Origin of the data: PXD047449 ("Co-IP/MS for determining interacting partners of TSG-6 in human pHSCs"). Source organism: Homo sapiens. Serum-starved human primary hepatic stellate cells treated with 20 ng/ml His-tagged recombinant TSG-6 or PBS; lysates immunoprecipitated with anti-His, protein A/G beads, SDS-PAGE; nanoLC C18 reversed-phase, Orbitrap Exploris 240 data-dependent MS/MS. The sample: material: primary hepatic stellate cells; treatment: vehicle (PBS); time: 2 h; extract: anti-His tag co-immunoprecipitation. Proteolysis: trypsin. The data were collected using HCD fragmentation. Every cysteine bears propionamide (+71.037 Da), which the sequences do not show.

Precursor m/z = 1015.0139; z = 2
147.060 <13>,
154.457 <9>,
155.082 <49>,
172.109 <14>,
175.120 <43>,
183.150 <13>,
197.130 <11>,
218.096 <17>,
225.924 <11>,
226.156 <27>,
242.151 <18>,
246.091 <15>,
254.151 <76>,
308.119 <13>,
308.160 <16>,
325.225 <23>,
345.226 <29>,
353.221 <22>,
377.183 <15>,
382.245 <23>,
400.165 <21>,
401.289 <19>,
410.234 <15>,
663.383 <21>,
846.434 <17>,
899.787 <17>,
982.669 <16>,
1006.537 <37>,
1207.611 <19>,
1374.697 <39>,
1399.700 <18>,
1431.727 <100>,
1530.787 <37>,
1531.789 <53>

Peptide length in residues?
19 residues in total.

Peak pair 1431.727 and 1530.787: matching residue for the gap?
The gap comes to 99.060. The residue that fits is valine (V), residue mass 99.068.

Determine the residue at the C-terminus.
R, arginine.

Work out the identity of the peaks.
{"175.120": "y1", "401.289": "y3", "663.383": "y5", "1006.537": "y8", "1374.697": "y12", "1431.727": "y13", "1530.787": "y14", "246.091": "b2", "400.165": "b4", "147.060": "a1", "218.096": "a2", "155.082": "internal-PG", "254.151": "internal-PGV", "353.221": "internal-PGVV", "1531.789": "y14 iso1"}

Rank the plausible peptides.
  CAPGVVGPAEADIDFDIIR (confident, 99%)

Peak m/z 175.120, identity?
Assignment for m/z 175.120: y1, i.e. the last residue (R), charge 1+.

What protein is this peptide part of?
Filamin-A (FLNA, P21333), residues 810 to 828.

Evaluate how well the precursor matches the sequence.
Using the theoretical m/z of 1015.0066, one obtains an error of +7.2 ppm.